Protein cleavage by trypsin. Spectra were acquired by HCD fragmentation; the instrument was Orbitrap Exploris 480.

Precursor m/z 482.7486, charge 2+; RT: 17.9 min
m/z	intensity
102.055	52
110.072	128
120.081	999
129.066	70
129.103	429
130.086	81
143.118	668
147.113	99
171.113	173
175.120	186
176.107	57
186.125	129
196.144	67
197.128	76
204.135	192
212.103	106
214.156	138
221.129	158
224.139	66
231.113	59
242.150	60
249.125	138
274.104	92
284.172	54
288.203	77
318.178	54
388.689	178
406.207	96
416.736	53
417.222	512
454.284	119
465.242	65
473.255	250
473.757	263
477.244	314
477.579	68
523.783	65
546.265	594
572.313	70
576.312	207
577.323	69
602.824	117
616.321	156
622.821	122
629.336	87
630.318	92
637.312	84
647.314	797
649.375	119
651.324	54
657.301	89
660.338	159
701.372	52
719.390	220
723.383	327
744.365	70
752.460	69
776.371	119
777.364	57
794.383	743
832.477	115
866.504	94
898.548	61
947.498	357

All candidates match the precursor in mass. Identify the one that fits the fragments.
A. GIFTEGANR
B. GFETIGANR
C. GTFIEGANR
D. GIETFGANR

GIFTEGANR, option A.

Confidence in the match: secure, 99%
Ion assignments: 175.120 = y1+ +R, 417.222 = y4+ +GAN, 546.265 = y5+ +E, 647.314 = y6+ +T, 794.383 = y7+ +F, 171.113 = b2+ +GI, 318.178 = b3+ +F, 776.371 = y7-H2O+, 388.689 = y7-H2O++, 143.118 = a2+, 129.066 = internal GA, 221.129 = internal FT-CO, 231.113 = internal FT-H2O, 249.125 = internal FT, 102.055 = imm(E), 120.081 = imm(F)
Probable second peptide in the scan: QLFVASSGR, charge 2, m/z 482.77; its peaks: 242.150 = b2+, 406.207 = y4+, 477.244 = y5+, 576.312 = y6+, 723.383 = y7+